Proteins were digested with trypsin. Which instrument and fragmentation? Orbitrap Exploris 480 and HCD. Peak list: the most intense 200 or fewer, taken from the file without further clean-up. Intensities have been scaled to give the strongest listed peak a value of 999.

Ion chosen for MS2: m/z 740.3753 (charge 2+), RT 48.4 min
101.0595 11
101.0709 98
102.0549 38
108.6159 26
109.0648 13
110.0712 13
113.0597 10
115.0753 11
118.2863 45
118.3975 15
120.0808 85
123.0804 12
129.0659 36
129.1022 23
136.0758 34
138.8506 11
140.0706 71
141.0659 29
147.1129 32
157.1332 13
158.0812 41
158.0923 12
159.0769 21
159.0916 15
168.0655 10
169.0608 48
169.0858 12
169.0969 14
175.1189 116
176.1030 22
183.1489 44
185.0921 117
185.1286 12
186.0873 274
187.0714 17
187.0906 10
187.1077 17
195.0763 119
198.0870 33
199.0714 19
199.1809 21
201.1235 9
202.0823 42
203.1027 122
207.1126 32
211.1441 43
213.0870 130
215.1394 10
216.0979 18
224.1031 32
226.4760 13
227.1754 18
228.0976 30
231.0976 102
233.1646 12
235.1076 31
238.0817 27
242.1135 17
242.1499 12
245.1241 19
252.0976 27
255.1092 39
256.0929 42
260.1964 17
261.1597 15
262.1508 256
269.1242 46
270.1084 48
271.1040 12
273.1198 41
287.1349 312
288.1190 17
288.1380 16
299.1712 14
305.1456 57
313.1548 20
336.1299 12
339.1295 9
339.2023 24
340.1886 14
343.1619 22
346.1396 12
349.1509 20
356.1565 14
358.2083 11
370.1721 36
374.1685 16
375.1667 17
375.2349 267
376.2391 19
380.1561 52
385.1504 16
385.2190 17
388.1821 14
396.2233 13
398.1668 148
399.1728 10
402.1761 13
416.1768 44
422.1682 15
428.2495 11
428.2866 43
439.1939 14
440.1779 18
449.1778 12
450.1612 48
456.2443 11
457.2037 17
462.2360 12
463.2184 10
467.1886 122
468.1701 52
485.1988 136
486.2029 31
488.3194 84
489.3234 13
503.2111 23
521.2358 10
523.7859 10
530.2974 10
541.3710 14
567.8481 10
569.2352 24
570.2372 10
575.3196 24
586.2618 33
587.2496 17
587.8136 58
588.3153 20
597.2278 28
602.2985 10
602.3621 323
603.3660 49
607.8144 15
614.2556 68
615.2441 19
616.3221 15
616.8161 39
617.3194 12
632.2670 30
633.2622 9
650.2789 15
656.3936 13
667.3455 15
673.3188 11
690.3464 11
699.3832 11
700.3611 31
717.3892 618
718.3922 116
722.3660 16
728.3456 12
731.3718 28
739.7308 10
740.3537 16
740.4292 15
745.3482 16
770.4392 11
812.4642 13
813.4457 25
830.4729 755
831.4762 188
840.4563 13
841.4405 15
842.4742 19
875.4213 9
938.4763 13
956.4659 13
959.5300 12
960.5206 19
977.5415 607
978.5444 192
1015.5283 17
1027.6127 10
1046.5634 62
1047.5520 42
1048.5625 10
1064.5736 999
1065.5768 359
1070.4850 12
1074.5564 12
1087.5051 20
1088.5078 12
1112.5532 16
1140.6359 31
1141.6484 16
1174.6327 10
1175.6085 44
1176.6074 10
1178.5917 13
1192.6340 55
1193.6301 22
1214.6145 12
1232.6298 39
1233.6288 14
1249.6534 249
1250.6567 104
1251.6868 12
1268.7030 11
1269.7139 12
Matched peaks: 175.1189 -> y1 +R, 262.1508 -> y2 +S, 375.2349 -> y3 +L, 488.3194 -> y4 +I, 602.3621 -> y5 +N, 717.3892 -> y6 +D, 830.4729 -> y7 +L, 977.5415 -> y8 +F, 1064.5736 -> y9 +S, 1192.6340 -> y10 +Q, 1249.6534 -> y11 +G, 231.0976 -> b2 +ET, 288.1190 -> b3 +G, 416.1768 -> b4 +Q, 503.2111 -> b5 +S, 650.2789 -> b6 +F, 158.0923 -> y1-NH3, 245.1241 -> y2-NH3, 358.2083 -> y3-NH3, 699.3832 -> y6-H2O, 700.3611 -> y6-NH3, 812.4642 -> y7-H2O, 813.4457 -> y7-NH3, 959.5300 -> y8-H2O, 960.5206 -> y8-NH3, 1046.5634 -> y9-H2O, 1047.5520 -> y9-NH3, 523.7859 -> y9-H2O^2+, 1175.6085 -> y10-NH3, 587.8136 -> y10-H2O^2+, 1232.6298 -> y11-NH3, 616.3221 -> y11-H2O^2+, 616.8161 -> y11-NH3^2+, 667.3455 -> y12-NH3^2+, 213.0870 -> b2-H2O, 270.1084 -> b3-H2O, 398.1668 -> b4-H2O, 485.1988 -> b5-H2O, 632.2670 -> b6-H2O, 745.3482 -> b7-H2O, 1087.5051 -> b10-H2O, 102.0549 -> a1, 203.1027 -> a2, 388.1821 -> a4, 731.3718 -> p-H2O^2+, 141.0659 -> TG-H2O internal, 159.0769 -> TG internal, 186.0873 -> GQ internal, 198.0870 -> QS-H2O internal, 199.1809 -> IL-CO internal, 201.1235 -> LS internal, 207.1126 -> SF-CO internal, 216.0979 -> QS internal, 227.1754 -> IL internal, 233.1646 -> FL-CO internal, 235.1076 -> SF internal, 255.1092 -> GQS-H2O internal, 261.1597 -> FL internal, 269.1242 -> TGQ-H2O internal, 273.1198 -> GQS internal, 287.1349 -> TGQ internal, 343.1619 -> LDN internal, 374.1685 -> TGQS internal, 428.2495 -> NILS internal, 456.2443 -> LDNI internal, 463.2184 -> SFLD internal, 101.0709 -> imm Q, 120.0808 -> imm F, 187.0906 -> GQ internal iso1, 288.1380 -> TGQ internal iso1, 376.2391 -> y3 iso1, 399.1728 -> b4-H2O iso1, 486.2029 -> b5-H2O iso1, 489.3234 -> y4 iso1, 588.3153 -> y10-H2O^2+ iso1, 603.3660 -> y5 iso1, 617.3194 -> y11-NH3^2+ iso1, 718.3922 -> y6 iso1, 831.4762 -> y7 iso1, 978.5444 -> y8 iso1, 1048.5625 -> y9-NH3 iso1, 1065.5768 -> y9 iso1, 1088.5078 -> b10-H2O iso1, 1176.6074 -> y10-NH3 iso1, 1193.6301 -> y10 iso1, 1233.6288 -> y11-NH3 iso1, 1250.6567 -> y11 iso1
Best candidate: ETGQSFLDNILSR (prob. 99%)
Formula: C63H102N18O23; Precursor error: -0.3 ppm; Matched intensity: 76%; Bonds covered: 11 of 12; Precursor neutral mass: 1478.736 Da